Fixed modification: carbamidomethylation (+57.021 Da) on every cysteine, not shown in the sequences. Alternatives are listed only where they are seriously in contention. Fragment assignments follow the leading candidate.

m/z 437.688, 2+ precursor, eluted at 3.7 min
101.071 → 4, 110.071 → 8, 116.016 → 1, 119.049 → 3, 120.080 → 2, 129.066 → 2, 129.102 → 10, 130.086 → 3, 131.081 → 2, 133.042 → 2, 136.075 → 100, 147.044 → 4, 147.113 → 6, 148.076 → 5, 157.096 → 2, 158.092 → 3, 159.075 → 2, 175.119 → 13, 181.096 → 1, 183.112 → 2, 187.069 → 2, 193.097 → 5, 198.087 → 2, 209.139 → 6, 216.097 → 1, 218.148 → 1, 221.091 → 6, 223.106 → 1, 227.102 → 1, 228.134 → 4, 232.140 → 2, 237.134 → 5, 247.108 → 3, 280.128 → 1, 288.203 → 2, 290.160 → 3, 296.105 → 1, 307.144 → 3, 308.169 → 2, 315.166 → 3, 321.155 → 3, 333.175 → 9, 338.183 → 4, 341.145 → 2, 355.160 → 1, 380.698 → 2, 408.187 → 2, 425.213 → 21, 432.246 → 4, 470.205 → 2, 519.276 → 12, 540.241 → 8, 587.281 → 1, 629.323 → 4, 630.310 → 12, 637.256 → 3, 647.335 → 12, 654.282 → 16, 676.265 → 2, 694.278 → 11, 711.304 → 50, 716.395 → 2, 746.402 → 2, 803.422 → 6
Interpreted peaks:
175.12,y1 +R
338.18,y2 +Y
425.21,y3 +S
540.24,y4 +D
654.28,y5 +N
711.30,y6 +G
221.09,b2 +YG
158.09,y1-NH3
321.16,y2-NH3
408.19,y3-NH3
637.26,y5-NH3
694.28,y6-NH3
193.10,a2
136.08,Imm-Y
ID: YGNDSYR
Chance of being right: 0.99
Chemical formula: C37H51N11O14 | Calculated monoisotopic mass: 873.3617 Da | Share of listed intensity explained: 59% | Cleavages seen: 6 of 6 | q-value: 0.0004 | Precursor neutral mass: 873.361 Da | Residues the ladder does not order: none

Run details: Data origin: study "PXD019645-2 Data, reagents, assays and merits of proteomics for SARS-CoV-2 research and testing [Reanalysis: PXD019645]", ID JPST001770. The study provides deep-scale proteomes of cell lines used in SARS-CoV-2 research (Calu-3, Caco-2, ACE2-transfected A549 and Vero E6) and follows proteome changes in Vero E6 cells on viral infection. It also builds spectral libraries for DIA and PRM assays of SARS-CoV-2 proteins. The enzyme used for digestion was trypsin. The instrument was Orbitrap Fusion Lumos.